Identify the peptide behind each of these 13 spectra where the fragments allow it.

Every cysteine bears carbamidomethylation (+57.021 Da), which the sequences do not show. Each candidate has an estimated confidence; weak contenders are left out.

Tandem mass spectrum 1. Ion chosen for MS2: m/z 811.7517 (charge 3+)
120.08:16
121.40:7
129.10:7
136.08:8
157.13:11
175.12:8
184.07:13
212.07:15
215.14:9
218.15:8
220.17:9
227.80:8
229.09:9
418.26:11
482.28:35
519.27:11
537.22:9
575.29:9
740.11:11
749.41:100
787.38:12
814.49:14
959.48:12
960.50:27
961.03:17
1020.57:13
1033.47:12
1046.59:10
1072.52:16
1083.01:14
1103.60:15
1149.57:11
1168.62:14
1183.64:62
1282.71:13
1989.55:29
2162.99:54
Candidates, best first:
  NNN[+0.9840]GITLTANHVYASIPAYSLAK: 90%
Interpreted peaks:
ion	m/z
y1-H2O	129.10
imm(Y)	136.08
b2-NH3	212.07
internal IT	215.14
y2	218.15
b2	229.09
y4	418.26
y7	749.41
y18 2+	960.50
y10	1020.57
y11	1183.64
y12	1282.71

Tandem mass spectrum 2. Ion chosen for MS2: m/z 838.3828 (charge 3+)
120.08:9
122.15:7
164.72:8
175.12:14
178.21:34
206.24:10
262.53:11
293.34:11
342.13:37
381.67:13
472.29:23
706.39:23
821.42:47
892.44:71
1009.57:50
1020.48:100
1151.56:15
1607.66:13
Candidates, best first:
  KGEENIAYDPEDMQADSFPSIR via the M+1 peak: 90%
Interpreted peaks:
ion	m/z
imm(F)	120.08
y1	175.12
internal DPE	342.13
y4	472.29
y6	706.39
y7	821.42
y8	892.44
b9	1020.48
y10	1151.56

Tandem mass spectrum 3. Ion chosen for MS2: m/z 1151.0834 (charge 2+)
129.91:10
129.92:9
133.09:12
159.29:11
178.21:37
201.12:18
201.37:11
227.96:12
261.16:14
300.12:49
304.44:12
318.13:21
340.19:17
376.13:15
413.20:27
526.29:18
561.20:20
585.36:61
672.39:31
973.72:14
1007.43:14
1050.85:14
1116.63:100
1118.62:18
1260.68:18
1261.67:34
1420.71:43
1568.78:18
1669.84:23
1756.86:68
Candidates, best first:
  ETSLLSTFCGSPLYASPEIVK via the M+2 peak: 90%
Interpreted peaks:
ion	m/z
internal SL	201.12
b3-H2O	300.12
b3	318.13
internal PEI	340.19
b4-H2O	413.20
b5-H2O	526.29
y5	585.36
y6	672.39
y10	1116.63
y12	1260.68
y13	1420.71

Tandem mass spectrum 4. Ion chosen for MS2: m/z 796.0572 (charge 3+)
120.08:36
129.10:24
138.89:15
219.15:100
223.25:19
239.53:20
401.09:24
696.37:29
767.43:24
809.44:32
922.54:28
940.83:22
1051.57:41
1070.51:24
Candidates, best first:
  FVPNQTEEM[+15.9949]EIEILEEYKK via the M+1 peak: 55%
  something else: 45%
Interpreted peaks:
ion	m/z
imm(F)	120.08
y1-H2O	129.10
a2	219.15
y5	696.37
y6	809.44
y7	922.54
y8	1051.57

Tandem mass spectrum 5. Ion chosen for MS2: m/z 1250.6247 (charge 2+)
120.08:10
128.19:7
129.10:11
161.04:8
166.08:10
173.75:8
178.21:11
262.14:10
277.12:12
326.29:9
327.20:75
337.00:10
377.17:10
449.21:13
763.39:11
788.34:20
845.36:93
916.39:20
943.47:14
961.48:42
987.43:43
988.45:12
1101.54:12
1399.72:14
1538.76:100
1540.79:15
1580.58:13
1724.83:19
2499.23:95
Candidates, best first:
  TAFEPTKWPILDIAAGPNAEDDK via the M+1 peak: 90%
Interpreted peaks:
ion	m/z
imm(F)	120.08
y1-H2O	129.10
y2	262.14
internal FE	277.12
internal PTK	327.20
y3	377.17
b4	449.21
y7	788.34
y8	845.36
y9	916.39
b8-H2O	943.47
b8	961.48
y10	987.43
b12	1399.72
y15	1538.76
y16	1724.83
parent	2499.23

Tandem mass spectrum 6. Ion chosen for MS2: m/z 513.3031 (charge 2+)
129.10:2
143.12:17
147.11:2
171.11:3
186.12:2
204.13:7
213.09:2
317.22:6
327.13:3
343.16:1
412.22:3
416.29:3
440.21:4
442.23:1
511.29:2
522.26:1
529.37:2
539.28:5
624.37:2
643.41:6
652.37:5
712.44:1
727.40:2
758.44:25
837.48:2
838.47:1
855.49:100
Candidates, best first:
  GIPN[+0.9840]NIVLGK: 95%
Interpreted peaks:
ion	m/z
y1-H2O	129.10
a2	143.12
y1	147.11
b2	171.11
y2-H2O	186.12
y2	204.13
internal PN[+0.9840]	213.09
y3	317.22
internal PN[+0.9840]N	327.13
internal N[+0.9840]NI	343.16
y4	416.29
internal IPN[+0.9840]N	440.21
internal N[+0.9840]NIV	442.23
y5	529.37
internal PN[+0.9840]NIV	539.28
y6	643.41
internal PN[+0.9840]NIVL	652.37
y7	758.44
y8-NH3	838.47
y8	855.49

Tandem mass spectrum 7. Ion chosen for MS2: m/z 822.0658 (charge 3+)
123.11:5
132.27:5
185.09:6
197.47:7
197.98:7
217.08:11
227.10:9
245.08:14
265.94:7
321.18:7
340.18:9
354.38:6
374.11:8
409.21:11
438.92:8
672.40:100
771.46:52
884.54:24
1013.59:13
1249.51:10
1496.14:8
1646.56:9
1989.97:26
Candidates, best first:
  N[+0.9840]EESKEETTAETTEIVPEISVK: 90%
Interpreted peaks:
ion	m/z
a2	217.08
internal PE	227.10
b2	245.08
internal PEI	340.18
y6	672.40
y7	771.46
y8	884.54
y9	1013.59
b11	1249.51

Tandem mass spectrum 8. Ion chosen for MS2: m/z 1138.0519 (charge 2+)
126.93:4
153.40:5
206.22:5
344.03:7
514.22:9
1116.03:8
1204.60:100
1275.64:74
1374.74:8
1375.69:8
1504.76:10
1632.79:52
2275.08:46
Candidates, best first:
  TPEGEKEEVAPTTFFSVYSR via the M+1 peak: 60%
  something else: 40%
Interpreted peaks:
ion	m/z
b5	514.22
y10	1204.60
y11	1275.64
y14	1632.79

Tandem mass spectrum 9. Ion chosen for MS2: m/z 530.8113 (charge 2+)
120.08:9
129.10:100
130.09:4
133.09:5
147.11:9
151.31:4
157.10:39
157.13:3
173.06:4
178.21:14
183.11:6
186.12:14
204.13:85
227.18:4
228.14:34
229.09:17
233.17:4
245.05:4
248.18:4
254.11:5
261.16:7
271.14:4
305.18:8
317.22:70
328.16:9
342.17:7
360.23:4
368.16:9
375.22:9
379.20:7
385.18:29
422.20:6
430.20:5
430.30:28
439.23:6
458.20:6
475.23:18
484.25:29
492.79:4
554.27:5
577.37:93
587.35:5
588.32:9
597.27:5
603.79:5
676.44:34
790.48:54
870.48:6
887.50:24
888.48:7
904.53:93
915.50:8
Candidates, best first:
  [+43.0058]-LNNVFIIGK: 85%
  something else: 15%
Interpreted peaks:
ion	m/z
imm(F)	120.08
a1	129.10
y1-NH3	130.09
y1	147.11
b1	157.10
y2-H2O	186.12
y2	204.13
internal II	227.18
internal NN	229.09
internal FI-CO	233.17
b2-NH3	254.11
internal FI	261.16
b2	271.14
y3	317.22
internal NNV	328.16
internal VFI	360.23
b3-NH3	368.16
b3	385.18
y4	430.30
internal NNVF	475.23
b4	484.25
y5	577.37
y6	676.44
y7	790.48
y8-NH3	887.50
y8	904.53

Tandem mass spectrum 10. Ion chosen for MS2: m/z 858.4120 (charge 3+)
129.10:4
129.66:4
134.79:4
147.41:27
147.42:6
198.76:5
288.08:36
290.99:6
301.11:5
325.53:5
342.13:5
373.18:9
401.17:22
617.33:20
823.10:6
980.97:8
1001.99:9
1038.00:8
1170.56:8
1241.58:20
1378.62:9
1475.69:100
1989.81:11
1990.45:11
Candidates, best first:
  N[+0.9840]GDLVLAQNATPHASTYSDSIQNR: 90%
Interpreted peaks:
ion	m/z
b3	288.08
b4	401.17
y5	617.33
y18 2+	980.97
y11	1241.58
y12	1378.62
y13	1475.69

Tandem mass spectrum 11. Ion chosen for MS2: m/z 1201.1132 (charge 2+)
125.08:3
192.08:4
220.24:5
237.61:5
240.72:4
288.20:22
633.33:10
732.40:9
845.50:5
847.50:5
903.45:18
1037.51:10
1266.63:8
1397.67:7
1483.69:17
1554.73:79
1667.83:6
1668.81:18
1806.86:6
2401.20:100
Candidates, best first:
  VLDAPVHLASMTTTVTETEDLR via the M+2 peak: 60%
  something else: 40%
Interpreted peaks:
ion	m/z
y2	288.20
y5	633.33
b7	732.40
b8	845.50
y13	1483.69
y14	1554.73
y15	1667.83

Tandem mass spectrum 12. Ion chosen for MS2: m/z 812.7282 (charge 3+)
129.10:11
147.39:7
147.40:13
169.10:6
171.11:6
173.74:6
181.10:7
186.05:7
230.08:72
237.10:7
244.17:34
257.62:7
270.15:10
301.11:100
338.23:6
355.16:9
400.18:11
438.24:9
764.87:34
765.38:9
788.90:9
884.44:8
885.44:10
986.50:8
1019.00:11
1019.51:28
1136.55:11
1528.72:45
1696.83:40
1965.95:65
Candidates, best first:
  DNAVAPTAPAPASHASDITEEFPK: 90%
Interpreted peaks:
ion	m/z
y1-H2O	129.10
internal AP	169.10
internal AV	171.11
b2	230.08
y2	244.17
internal APT	270.15
b3	301.11
b4	400.18
internal PTAPA	438.24
y14 2+	764.87
y17 2+	884.44
y20 2+	1019.00
y10	1136.55
y14	1528.72
y16	1696.83
y19	1965.95

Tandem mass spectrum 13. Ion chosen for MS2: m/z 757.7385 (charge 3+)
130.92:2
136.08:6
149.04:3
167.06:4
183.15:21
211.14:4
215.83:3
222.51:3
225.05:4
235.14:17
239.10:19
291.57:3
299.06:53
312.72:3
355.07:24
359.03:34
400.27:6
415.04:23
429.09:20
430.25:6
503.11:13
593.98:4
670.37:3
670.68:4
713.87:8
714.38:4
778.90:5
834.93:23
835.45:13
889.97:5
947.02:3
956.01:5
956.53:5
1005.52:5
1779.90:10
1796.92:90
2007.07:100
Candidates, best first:
  YVPIQLEGRPSTSTPNEPRK via the M+2 peak: 85%
  something else: 15%
Interpreted peaks:
ion	m/z
imm(Y)	136.08
internal PI-CO	183.15
internal PI	211.14
a2	235.14
y3	400.27
y13 2+	713.87
y15 2+	834.93
y16-H2O 2+	889.97
y16-NH3	1779.90
y16	1796.92
y18	2007.07

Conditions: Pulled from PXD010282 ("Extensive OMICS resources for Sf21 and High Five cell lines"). Species in the dataset: Spodoptera frugiperda and Trichoplusia ni. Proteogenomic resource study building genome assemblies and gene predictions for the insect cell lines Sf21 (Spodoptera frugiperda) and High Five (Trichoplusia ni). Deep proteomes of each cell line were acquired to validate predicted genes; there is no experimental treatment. Digestion of the proteins employed trypsin. The peak lists were processed by MaxQuant, which moves fragments of known charge to their 1+ m/z.